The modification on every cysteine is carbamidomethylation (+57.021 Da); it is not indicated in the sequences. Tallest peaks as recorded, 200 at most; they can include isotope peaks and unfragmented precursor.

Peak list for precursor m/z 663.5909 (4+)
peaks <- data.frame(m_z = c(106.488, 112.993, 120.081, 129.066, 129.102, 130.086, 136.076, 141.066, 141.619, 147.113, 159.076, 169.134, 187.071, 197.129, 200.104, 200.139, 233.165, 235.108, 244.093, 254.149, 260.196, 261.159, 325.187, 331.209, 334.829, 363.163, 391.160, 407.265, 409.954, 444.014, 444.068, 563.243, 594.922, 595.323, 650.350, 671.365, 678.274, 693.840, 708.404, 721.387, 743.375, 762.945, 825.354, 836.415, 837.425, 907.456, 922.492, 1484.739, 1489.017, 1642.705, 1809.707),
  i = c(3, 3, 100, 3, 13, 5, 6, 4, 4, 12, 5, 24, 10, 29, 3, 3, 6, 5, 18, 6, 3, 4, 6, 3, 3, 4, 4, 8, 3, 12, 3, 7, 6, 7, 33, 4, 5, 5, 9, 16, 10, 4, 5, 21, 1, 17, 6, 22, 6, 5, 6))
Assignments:
m/z 120.08: immonium F
m/z 129.07: GA internal
m/z 129.10: y1-H2O
m/z 130.09: y1-NH3
m/z 147.11: y1
m/z 159.08: AD-CO internal
m/z 169.13: a2
m/z 187.07: AD internal
m/z 197.13: b2
m/z 200.10: AGA internal
m/z 233.17: FL-CO internal
m/z 244.09: DAG internal
m/z 254.15: PVG internal
m/z 260.20: y2
m/z 261.16: FL internal
m/z 325.19: PVGA internal
m/z 391.16: GADF internal
m/z 407.27: y3
m/z 595.32: b7
m/z 650.35: y6
m/z 708.40: b8
m/z 721.39: y7
m/z 743.38: y21+++
m/z 836.42: y8
m/z 837.43: y8 isotope
m/z 907.46: y9
m/z 922.49: b10
m/z 1484.74: b15
ID: VPVGAGNIVDKDGFDFLADAGADFIK
Probability correct: 0.99
Lower-ranked matches: -
Elemental formula: C121H183N29O38
Mass error: +2.5 ppm
Matched intensity: 79%
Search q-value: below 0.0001
Source protein: IMP dehydrogenase (FUT82_03890, A0A0B7H1R5)
Location: 285-310
Order taken from the database: V1-P2, V3-A5, G6-N7, V9-D10, K11-D15, F16-L17, G21-D23

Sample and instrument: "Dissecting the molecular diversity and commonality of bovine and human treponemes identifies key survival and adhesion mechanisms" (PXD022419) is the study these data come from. Conditions of this sample: material: cell pellet. The sample was digested using trypsin. The instrument used was Q Exactive.